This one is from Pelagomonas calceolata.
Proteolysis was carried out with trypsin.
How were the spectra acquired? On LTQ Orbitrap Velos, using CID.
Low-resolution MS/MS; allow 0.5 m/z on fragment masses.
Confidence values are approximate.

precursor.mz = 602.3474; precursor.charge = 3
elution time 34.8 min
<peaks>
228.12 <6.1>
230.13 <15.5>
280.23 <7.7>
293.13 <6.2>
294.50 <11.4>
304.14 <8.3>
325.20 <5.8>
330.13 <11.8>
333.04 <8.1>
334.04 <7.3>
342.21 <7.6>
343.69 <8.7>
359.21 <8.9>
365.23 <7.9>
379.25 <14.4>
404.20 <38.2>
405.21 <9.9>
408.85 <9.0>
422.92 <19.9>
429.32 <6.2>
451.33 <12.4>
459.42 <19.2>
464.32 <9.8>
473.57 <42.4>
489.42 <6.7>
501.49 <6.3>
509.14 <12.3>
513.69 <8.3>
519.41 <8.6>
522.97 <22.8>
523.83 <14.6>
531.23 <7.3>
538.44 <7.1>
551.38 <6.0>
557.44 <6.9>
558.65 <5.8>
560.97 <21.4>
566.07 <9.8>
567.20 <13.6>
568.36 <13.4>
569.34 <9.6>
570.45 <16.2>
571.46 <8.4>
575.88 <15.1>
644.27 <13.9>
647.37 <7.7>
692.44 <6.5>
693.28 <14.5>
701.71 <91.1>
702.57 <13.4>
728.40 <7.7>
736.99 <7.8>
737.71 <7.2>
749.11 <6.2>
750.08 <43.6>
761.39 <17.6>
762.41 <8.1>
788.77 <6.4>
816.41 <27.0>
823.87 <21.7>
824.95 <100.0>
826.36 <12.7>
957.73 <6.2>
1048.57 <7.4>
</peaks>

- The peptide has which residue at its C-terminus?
  The residue is arginine (R).

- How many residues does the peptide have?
  13 residues.

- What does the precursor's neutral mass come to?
  By the relation M = (m/z − 1.00728) × 3, M is 1804.020 Da.

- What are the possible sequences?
  (+229.16)-K(+229.16)VASTVNQDATGR (confidence 0.99)

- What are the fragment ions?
  b1^2 (294.50), y3 (333.04), b2^2 (343.69), b3^2 (379.25), y4 (404.20), y4 13C (405.21), b4^2 (422.92), b5^2 (473.57), y5 (519.41), b6^2 (522.97), y11-H2O^2 (551.38), b8^2 (644.27), y6 (647.37), b9-H2O^2 (692.44), b9^2 (701.71), b10^2 (736.99), y7 (761.39), y7 13C (762.41), y10 (1048.57)

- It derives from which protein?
  Uncharacterized protein (PCAL00307_LOCUS11073, A0A7S3ZW20), residues 327 to 339.

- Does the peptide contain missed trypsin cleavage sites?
  missed=1; after K1.

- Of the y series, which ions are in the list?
  y3, y4, y5, y6, y7 and y10.